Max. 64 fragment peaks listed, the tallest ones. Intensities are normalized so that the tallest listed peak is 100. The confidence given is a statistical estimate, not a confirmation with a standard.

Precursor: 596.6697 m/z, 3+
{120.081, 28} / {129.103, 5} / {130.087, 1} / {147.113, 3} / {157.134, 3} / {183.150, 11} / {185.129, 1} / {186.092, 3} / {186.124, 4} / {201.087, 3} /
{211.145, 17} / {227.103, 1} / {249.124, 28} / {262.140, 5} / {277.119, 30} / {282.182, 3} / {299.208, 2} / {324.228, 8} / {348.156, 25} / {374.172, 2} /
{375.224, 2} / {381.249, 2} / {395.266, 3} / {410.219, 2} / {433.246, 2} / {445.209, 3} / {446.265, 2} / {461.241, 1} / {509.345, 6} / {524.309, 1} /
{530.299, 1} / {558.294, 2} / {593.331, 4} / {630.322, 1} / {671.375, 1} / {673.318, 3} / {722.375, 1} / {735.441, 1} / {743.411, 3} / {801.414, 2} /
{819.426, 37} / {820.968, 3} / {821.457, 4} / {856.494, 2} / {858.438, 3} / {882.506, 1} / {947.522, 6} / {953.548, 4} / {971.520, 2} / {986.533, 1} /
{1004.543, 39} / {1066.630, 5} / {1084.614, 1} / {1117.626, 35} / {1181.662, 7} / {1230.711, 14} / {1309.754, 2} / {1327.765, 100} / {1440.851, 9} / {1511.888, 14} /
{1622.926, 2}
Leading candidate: FEALPLIGKPEFALDK [0.99]
Modified residues: none; Chemical formula: C86H134N18O23; Monoisotopic mass: 1786.9869 Da; Matched intensity: 94%; Organism: Trichoplusia ni; Order not shown by the fragments: none
Annotation: y12 = 1327.765; y9 = 1004.543; y7 = 819.426; y10 = 1117.626; b2 = 277.119; immonium F = 120.081; a2 = 249.124; b3 = 348.156; internal LP = 211.145; y11 = 1230.711; y14 = 1511.888; internal LP-CO = 183.150; y13 = 1440.851; internal LPL = 324.228; y8 = 947.522; internal PLIGK = 509.345; y2 = 262.140; y1-H2O = 129.103; b10 = 1066.630; internal GK = 186.124; y5 = 593.331; b15++ = 821.457; internal ALPL = 395.266; internal AL-CO = 157.134; y1 = 147.113; internal ALP = 282.182; y15++ = 820.968; internal PEFALD = 673.318; internal PEFA = 445.209; internal EA = 201.087; y3 = 375.224; y12-H2O = 1309.754; a4 = 433.246; b5 = 558.294; internal IGK = 299.208; y4 = 446.265; y15-H2O = 1622.926; internal PLIG = 381.249; y7++ = 410.219; internal PEF = 374.172; y7-H2O = 801.414; b6 = 671.375; a5 = 530.299; internal AL = 185.129; y1-NH3 = 130.087; b4 = 461.241; y6 = 722.375; y9-H2O = 986.533; internal PE = 227.103

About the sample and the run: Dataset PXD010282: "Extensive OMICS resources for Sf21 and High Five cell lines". The study's record names Spodoptera frugiperda and Trichoplusia ni. The sample: strain: High Five; material: cells; extract: tryptic peptides, high pH reversed-phase prefractionated; method: MaxQuant Andromeda peak list, HCD FTMS. Digestion protease: trypsin. Fragment m/z values are singly charged equivalents where a charge could be assigned, and as recorded otherwise.